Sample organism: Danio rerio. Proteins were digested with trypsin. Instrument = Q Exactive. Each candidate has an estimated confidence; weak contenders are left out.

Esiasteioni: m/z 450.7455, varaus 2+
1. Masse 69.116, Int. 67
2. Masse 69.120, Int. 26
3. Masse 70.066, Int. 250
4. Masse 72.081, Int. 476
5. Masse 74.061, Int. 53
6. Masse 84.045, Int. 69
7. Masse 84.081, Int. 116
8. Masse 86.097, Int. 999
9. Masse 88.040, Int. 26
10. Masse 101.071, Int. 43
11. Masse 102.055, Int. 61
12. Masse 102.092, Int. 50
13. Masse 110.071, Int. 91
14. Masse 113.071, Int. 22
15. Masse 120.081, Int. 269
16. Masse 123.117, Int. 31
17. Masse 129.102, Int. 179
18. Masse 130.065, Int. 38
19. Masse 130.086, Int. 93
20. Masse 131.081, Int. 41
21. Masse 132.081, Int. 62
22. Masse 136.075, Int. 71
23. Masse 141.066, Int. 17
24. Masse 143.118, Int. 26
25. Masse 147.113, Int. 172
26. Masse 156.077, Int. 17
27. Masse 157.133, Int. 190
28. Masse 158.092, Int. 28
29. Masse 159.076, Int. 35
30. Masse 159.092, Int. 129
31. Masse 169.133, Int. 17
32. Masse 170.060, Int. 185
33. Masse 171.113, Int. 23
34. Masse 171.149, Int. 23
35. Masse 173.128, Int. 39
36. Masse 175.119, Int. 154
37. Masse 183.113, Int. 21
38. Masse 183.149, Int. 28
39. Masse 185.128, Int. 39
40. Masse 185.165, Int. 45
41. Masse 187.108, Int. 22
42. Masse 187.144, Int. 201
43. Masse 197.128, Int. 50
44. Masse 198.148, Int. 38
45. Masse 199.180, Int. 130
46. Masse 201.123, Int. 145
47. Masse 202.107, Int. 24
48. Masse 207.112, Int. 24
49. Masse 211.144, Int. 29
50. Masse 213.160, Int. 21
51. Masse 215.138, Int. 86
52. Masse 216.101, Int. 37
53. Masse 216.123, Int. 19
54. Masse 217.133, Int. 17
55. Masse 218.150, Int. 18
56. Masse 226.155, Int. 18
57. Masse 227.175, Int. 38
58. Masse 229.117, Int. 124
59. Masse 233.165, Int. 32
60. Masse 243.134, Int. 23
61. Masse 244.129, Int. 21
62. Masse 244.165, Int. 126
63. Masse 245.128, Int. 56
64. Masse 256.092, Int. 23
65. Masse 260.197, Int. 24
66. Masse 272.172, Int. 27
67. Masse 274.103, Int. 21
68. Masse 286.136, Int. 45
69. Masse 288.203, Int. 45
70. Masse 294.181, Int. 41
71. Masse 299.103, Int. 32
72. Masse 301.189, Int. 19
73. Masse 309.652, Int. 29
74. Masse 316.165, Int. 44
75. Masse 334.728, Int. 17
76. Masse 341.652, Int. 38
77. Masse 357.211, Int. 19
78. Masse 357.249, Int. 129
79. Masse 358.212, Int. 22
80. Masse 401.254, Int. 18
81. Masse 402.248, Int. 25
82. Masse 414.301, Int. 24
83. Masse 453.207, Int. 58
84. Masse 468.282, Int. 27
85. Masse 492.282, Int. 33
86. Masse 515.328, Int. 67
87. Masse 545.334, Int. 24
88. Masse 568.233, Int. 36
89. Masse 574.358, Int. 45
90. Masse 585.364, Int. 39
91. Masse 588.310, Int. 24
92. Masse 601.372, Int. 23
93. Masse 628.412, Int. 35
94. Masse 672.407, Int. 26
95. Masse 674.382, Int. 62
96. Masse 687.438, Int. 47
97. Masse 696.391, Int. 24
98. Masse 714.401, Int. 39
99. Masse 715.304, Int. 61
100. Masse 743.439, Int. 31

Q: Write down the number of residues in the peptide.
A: The peptide is 7 residues long.

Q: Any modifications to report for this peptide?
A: No modifications to list.

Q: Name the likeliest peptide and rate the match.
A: WEVEPLK
ID confidence: high

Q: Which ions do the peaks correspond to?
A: imm(L/I) 86.097, imm(V) 72.081, imm(P) 70.066, y1-H2O 129.102, y1 147.113, imm(W) 159.092, y3 357.249, imm(K-NH3) 84.081, y1-NH3 130.086, imm(E-H2O) 84.045, imm(E) 102.055, y5 585.364, y6 714.401, y4-H2O 468.282, y6-H2O 696.391, y2 260.197
Further peaks fit a co-eluting peptide: ASDLLNLR/2 at m/z 451.26, with b2 159.076, y1 175.119, b3 274.103, y2 288.203, y3 402.248, y4 515.328, y5 628.412, y6 743.439